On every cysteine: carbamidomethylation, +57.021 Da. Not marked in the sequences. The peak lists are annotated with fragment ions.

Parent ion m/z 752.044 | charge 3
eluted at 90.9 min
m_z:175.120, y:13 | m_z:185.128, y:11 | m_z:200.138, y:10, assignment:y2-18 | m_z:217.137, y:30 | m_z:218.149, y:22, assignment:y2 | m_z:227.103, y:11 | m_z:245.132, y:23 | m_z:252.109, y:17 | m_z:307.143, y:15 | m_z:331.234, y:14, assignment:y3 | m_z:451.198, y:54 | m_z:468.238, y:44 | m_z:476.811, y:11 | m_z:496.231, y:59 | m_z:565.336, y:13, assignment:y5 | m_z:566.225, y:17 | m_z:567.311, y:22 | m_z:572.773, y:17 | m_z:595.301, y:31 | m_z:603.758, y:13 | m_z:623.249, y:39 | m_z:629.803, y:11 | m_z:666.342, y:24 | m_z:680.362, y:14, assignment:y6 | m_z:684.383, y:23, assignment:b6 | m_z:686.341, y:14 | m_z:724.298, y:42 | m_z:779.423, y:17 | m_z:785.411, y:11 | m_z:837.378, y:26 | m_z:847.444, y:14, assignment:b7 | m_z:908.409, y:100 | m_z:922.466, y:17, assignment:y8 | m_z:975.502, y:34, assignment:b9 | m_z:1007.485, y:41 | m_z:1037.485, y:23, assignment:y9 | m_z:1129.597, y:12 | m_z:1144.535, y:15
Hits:
* KVGWVNYAGLEDNQDYALAK - probable
Formula: C102H152N26O32
Monoisotopic mass: 2253.1066 Da
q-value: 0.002
Precursor neutral mass: 2253.110 Da
Peptide ends: one end was not made by the enzyme
Residues whose order the peaks leave open: K1-N6, A8-G9, L10-E11, N13-Q14, Y16-A17, A19-K20

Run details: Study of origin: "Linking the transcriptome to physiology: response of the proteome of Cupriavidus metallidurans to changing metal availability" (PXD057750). Source species: Cupriavidus metallidurans CH34. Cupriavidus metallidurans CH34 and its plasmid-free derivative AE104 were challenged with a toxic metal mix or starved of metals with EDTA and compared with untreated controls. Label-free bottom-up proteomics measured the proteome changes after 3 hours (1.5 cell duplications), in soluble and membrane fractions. The sample: medium: Tris-buffered mineral salt medium with sodium gluconate. Proteins were subjected to digestion with trypsin. Peptides were fragmented with HCD and the spectra were recorded on Orbitrap Exploris 480.